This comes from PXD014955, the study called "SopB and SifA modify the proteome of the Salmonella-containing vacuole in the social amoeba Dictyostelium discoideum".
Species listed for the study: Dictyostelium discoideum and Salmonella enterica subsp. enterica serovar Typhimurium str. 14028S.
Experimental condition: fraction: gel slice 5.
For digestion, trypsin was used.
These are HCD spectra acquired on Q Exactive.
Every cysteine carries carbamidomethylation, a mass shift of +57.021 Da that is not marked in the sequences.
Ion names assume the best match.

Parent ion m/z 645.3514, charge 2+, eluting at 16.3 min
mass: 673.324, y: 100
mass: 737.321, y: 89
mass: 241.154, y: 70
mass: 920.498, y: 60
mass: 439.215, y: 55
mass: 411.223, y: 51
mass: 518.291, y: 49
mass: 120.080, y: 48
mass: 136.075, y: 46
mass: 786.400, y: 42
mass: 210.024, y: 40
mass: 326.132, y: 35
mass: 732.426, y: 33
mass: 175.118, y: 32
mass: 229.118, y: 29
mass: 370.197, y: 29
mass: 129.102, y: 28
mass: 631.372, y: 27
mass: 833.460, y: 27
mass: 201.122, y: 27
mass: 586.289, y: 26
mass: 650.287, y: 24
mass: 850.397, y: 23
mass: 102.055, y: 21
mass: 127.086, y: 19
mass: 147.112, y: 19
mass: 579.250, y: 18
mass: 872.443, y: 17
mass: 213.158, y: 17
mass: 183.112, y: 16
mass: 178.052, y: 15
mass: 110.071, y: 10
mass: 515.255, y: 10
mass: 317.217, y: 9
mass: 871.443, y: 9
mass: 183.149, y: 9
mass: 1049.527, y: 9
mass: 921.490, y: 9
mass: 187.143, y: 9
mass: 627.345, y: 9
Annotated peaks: 102.055 -> immonium E, 129.102 -> y1-H2O, 147.112 -> y1, 213.158 -> a2, 241.154 -> b2, 317.217 -> y3, 370.197 -> b3, 439.215 -> b4-H2O, 518.291 -> y5, 631.372 -> y6, 732.426 -> y7, 833.460 -> y8, 920.498 -> y9, 1049.527 -> y10
Top hit: (+27.99)-IVESTTLSNGLK - high
Modifications: formylation on the N-terminus
Monoisotopic mass: 1288.6874 Da
Error: +0.6 ppm
Bonds covered: 8 of 11
Protein: Mitochondrial-processing peptidase subunit alpha-2 (mppA2, Q54F93)
Position in protein: 21-32
Protein's organism: Dictyostelium discoideum
Stretches of unproven order: I1-V2, S8-N9, G10-L11